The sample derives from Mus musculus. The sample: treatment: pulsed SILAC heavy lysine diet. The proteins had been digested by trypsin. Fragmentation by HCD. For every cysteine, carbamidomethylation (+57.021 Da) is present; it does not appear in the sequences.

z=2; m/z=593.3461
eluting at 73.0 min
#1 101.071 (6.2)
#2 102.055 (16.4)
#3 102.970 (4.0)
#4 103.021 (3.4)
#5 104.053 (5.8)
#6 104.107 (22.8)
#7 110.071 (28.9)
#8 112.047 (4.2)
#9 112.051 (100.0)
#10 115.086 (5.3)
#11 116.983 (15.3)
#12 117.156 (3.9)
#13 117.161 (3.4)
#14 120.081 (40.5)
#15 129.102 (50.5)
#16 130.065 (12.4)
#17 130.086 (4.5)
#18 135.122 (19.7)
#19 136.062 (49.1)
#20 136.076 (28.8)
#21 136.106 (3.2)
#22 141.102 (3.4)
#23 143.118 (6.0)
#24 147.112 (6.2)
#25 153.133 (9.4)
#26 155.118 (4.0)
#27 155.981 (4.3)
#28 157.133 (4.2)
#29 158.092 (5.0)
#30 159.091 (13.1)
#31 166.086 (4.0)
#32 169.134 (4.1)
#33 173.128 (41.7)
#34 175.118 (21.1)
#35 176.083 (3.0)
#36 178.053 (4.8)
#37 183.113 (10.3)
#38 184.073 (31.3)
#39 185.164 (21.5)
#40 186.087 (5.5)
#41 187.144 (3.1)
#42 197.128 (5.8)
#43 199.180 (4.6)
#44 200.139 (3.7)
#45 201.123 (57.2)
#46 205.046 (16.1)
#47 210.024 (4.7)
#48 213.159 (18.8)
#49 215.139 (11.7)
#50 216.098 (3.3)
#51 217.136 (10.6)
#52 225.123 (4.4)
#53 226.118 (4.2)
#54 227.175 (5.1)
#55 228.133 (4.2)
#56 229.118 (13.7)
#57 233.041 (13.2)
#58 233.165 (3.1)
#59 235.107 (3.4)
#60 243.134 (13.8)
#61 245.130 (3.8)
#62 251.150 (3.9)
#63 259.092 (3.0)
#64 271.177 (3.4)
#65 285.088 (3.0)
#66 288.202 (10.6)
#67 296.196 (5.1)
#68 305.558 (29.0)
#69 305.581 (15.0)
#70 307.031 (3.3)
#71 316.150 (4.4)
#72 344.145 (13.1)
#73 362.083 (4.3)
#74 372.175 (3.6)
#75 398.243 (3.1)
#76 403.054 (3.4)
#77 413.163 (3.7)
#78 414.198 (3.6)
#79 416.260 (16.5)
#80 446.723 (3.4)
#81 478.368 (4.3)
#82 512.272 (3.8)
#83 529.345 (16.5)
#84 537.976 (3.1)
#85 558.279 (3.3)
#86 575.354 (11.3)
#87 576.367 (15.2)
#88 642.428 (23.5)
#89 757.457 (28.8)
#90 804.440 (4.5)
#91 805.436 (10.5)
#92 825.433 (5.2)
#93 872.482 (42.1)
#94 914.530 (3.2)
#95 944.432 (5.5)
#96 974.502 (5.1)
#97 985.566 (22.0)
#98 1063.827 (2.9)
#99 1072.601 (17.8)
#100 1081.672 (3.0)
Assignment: LSLDDLLQRL (0.99)
Mods: none; Theoretical neutral mass: 1184.6765 Da; Explained intensity: 26%; Backbone bonds with an ion: 8 of 9; Measured neutral mass: 1184.678 Da
Interpreted peaks:
201.123  b2
872.482  y7
173.128  a2
757.457  y6
642.428  y5
985.566  y8
1072.601  y9
529.345  y4
416.260  y3
344.145  int LDD
288.202  y2
183.113  b2-H2O
101.071  Q immonium
296.196  b3-H2O
316.150  int SLD
271.177  y2-NH3